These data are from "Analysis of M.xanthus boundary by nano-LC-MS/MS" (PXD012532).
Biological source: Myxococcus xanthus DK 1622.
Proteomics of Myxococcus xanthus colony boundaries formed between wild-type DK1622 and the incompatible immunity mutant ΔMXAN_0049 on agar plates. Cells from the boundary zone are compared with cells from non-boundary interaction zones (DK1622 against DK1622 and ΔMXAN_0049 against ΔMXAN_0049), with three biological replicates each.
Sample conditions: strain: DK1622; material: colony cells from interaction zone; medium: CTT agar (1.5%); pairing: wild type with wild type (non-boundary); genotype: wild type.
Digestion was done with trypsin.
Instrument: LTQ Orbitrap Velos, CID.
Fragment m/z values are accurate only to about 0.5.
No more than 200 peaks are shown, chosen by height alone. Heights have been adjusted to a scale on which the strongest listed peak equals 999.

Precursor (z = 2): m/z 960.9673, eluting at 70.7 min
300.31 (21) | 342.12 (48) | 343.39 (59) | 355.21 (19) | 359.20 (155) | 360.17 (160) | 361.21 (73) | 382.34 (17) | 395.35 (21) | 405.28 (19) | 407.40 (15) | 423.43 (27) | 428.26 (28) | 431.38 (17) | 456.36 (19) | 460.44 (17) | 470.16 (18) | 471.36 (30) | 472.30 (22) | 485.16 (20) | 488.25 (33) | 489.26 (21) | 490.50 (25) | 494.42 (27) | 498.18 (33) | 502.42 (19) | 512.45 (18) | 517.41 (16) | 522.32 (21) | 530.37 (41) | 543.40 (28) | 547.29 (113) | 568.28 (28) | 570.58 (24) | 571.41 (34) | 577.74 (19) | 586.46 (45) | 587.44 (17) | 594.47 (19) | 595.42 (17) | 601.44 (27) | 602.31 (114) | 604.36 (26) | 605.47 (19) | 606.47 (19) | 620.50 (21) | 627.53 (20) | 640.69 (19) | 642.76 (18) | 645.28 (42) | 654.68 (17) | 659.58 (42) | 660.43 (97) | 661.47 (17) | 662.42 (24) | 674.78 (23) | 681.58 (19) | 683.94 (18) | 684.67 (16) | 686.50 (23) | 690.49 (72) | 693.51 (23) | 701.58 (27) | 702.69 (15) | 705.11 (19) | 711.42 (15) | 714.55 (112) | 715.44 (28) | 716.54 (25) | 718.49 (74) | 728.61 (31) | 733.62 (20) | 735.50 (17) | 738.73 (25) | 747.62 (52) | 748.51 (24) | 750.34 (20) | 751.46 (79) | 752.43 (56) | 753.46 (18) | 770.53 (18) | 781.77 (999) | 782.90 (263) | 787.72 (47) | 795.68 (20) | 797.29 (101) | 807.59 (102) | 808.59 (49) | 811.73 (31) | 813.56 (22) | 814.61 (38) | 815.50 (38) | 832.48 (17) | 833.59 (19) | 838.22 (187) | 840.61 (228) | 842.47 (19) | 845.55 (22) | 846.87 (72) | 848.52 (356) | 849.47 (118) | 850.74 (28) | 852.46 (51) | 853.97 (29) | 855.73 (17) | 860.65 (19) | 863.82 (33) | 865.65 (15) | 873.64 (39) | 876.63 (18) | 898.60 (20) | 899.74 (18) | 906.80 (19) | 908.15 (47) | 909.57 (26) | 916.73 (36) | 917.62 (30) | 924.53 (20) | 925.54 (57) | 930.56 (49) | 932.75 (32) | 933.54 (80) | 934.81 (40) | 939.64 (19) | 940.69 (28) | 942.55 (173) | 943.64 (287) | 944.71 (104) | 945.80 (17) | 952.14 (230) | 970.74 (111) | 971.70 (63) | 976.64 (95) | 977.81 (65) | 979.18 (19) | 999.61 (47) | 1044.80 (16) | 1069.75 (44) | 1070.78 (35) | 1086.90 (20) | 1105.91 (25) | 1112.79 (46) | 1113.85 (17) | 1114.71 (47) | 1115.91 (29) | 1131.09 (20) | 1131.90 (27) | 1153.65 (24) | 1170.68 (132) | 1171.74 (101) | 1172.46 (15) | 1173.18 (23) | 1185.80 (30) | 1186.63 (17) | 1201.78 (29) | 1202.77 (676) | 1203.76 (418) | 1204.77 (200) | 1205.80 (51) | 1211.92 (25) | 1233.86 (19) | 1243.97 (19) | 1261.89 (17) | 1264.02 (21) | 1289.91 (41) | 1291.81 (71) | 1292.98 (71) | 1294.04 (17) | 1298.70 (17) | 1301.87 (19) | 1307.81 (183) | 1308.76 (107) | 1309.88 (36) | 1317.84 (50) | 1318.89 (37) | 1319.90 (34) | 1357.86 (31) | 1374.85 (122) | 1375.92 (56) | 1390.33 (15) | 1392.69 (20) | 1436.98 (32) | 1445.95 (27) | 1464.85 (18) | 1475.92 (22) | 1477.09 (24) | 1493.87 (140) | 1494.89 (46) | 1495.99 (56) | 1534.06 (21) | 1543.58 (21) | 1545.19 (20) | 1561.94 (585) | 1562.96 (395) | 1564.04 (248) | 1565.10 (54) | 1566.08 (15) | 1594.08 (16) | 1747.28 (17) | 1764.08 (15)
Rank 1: GGDVVGEHTVYFLGEGER
Assignment confidence: 90%
Elemental formula: C84H125N23O29
Intensity explained: 19%
Order taken from the database: G1-V4, G6-E7, E15-R18
Assigned peaks: 952.14 precursor-H2O^2; 1307.81 y11; 1493.87 y13; 1170.68 y10; 1374.85 b13; 547.29 y5; 970.74 y8; 1308.76 y11 M+1; 807.59 y7; 1171.74 y10 M+1; 797.29 y14^2; 660.43 y6; 933.54 b10-H2O; 751.46 b8; 971.70 y8 M+1; 343.39 y3-H2O; 1375.92 b13 M+1; 852.46 b9; 808.59 y7 M+1; 1114.71 b11; 1494.89 y13 M+1; 586.46 a7; 1069.75 y9; 530.37 y5-NH3; 1070.78 y9 M+1; 428.26 b5; 490.50 y4; 1477.09 y13-H2O M+1; 1153.65 y10-NH3; 1475.92 y13-H2O; 661.47 y6 M+1